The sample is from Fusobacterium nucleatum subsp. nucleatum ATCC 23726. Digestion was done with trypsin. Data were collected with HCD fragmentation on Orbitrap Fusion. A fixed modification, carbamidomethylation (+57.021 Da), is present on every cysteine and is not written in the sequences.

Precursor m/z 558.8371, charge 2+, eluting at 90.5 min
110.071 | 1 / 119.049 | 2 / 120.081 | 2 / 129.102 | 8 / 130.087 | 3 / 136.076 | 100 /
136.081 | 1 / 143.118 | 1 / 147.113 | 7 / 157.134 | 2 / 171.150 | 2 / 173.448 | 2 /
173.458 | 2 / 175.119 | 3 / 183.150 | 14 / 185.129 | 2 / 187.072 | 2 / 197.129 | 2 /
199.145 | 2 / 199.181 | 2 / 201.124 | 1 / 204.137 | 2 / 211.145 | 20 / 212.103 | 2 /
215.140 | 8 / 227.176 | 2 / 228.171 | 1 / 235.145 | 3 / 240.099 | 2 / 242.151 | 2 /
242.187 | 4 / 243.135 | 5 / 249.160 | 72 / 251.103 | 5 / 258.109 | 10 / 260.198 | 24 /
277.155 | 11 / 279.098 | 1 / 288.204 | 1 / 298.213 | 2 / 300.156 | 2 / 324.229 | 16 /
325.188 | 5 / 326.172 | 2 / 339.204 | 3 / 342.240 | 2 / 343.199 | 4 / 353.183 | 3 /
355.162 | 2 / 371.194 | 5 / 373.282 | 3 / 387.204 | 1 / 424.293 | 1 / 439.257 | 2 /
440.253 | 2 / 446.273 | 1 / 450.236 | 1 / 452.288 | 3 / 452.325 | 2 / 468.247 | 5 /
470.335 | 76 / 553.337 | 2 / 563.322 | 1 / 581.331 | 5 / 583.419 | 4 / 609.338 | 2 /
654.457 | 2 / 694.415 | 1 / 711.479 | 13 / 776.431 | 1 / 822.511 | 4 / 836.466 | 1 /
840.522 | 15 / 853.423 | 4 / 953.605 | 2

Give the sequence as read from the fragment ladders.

The precursor, m/z 558.8371 with charge state 2+, has neutral mass 1115.660 Da.

y ions read from the C-terminal end; the starting point is water plus a proton (19.018):
y1 147.113: +128.095 = K
y2 260.198: +113.085 = L/I
y3 373.282: +113.084 = L/I
y4 470.335: +97.053 = P
y5 583.419: +113.084 = L/I
y6 654.457: +71.038 = A
y7 711.479: +57.022 = G
y8 840.522: +129.043 = E
y9 953.605: +113.083 = L/I
From: last y ion; to: whole peptide (MH+); difference: 163.06 = Y

Sequence matched: YLEGAIPILK (theoretical mass 1115.659 Da). The ladders do not distinguish L from I.

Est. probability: 99%
Explained peaks: 129.102 [y1-H2O+] | 130.087 [y1-NH3+] | 136.076 [imm(Y)] | 147.113 [y1+] | 157.134 [int. AI-CO] | 183.150 [int. IP-CO] | 185.129 [int. AI] | 187.072 [int. EG] | 199.181 [int. IL-CO] | 211.145 [int. IP] | 215.140 [int. LE-CO] | 227.176 [int. IL] | 240.099 [int. EGA-H2O] | 242.151 [int. GAI] | 242.187 [y2-H2O+] | 243.135 [int. LE] | 249.160 [a2+] | 258.109 [int. EGA] | 260.198 [y2+] | 277.155 [b2+] | 300.156 [int. LEG] | 324.229 [int. IPI] | 339.204 [int. GAIP] | 371.194 [int. LEGA] | 373.282 [y3+] | 452.325 [y4-H2O+] | 470.335 [y4+] | 583.419 [y5+] | 654.457 [y6+] | 711.479 [y7+] | 822.511 [y8-H2O+] | 840.522 [y8+] | 953.605 [y9+]